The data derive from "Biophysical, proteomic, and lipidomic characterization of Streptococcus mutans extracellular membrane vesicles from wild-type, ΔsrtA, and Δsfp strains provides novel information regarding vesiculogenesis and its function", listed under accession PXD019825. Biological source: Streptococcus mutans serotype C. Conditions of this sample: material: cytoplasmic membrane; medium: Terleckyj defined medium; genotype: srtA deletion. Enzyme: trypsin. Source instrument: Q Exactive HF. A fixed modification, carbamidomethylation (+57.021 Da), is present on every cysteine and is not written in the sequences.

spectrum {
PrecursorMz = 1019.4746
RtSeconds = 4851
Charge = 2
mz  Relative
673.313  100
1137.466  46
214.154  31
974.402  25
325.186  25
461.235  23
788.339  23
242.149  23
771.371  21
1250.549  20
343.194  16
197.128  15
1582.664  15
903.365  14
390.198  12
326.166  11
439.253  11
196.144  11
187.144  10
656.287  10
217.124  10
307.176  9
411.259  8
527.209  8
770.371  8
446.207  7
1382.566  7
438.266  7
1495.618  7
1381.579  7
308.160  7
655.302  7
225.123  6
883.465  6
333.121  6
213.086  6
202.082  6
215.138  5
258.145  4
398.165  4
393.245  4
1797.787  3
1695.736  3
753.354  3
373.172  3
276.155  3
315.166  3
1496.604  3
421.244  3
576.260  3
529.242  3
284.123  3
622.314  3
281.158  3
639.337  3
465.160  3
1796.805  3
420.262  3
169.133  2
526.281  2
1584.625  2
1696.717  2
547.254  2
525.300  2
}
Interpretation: QITISNMIYADDPDANEK
Est. probability: 99%
Formula: C86H136N22O33S | Calculated mass: 2036.9361 Da | Bond coverage: 15 of 17 | Protein: Aminopeptidase (IGS65_002615, A0AAX1K4D9) | Taxon: Streptococcus mutans | Precursor neutral mass: 2036.935 Da
Annotated peaks: 276.155 -> y2 | 390.198 -> y3 | 461.235 -> y4 | 576.260 -> y5 | 673.313 -> y6 | 788.339 -> y7 | 903.365 -> y8 | 974.402 -> y9 | 1137.466 -> y10 | 1250.549 -> y11 | 1381.579 -> y12 | 1495.618 -> y13 | 1582.664 -> y14 | 1695.736 -> y15 | 1796.805 -> y16 | 242.149 -> b2 | 343.194 -> b3 | 258.145 -> y2-H2O | 373.172 -> y3-NH3 | 655.302 -> y6-H2O | 656.287 -> y6-NH3 | 225.123 -> b2-NH3 | 325.186 -> b3-H2O | 438.266 -> b4-H2O | 439.253 -> b4-NH3 | 525.300 -> b5-H2O | 526.281 -> b5-NH3 | 771.371 -> b7-NH3 | 883.465 -> b8-H2O | 214.154 -> a2 | 187.144 -> internal IT-CO | 197.128 -> internal IT-H2O | 202.082 -> internal SN | 213.086 -> internal DP | 215.138 -> internal IT | 284.123 -> internal PDA | 315.166 -> internal ISN | 333.121 -> internal SNM | 398.165 -> internal PDAN | 446.207 -> internal ISNM | 465.160 -> internal YADD | 527.209 -> internal PDANE